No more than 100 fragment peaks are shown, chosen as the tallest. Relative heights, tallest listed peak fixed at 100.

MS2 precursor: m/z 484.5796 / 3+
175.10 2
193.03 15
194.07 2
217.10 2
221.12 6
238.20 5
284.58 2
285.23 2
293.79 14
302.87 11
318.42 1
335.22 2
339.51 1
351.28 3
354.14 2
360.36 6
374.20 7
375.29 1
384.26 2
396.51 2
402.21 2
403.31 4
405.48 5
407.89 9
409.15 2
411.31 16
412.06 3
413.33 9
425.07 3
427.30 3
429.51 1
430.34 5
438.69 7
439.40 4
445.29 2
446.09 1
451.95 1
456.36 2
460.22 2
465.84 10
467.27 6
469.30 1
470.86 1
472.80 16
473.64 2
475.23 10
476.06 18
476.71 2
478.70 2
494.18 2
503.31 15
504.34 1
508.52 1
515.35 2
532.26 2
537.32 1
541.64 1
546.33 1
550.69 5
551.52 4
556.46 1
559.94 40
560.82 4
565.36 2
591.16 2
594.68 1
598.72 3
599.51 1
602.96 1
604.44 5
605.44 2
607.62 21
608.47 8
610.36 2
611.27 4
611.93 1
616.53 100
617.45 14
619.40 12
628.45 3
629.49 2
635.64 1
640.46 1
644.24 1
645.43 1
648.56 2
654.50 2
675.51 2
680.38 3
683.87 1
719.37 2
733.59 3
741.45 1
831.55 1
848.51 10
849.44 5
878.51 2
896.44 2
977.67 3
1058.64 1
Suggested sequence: GYLNREDETAKR (confidence 99%)
Monoisotopic mass: 1450.7165 Da; Backbone bonds with an ion: 7 of 11; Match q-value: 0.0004; Measured neutral mass: 1450.717 Da
Matched peaks: 175.10 [y1]; 193.03 [a2]; 221.12 [b2]; 293.79 [b5-H2O(2+) or y5-H2O(2+)]; 302.87 [b5(2+) or y5(2+)]; 360.36 [y6(2+)]; 374.20 [y3]; 375.29 [y3 13C]; 411.31 [y10(3+)]; 430.34 [b4-H2O]; 465.84 [y11(3+)]; 475.23 [y4]; 559.94 [y9(2+)]; 607.62 [y10-H2O(2+)]; 616.53 [y10(2+)]; 719.37 [y6]; 733.59 [b6]; 848.51 [y7 or b7]; 977.67 [b8]

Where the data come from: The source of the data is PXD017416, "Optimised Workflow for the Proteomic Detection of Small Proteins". The sample was sourced from Bacillus subtilis subsp. subtilis str. 168. Experimental condition: strain: 168 trp+; material: cells (intracellular proteins); extract: Arg-C digest; method: LTQ Orbitrap Elite, CID. Note that fragmentation was by CID. MS2 resolution: low (0.5 m/z tolerance).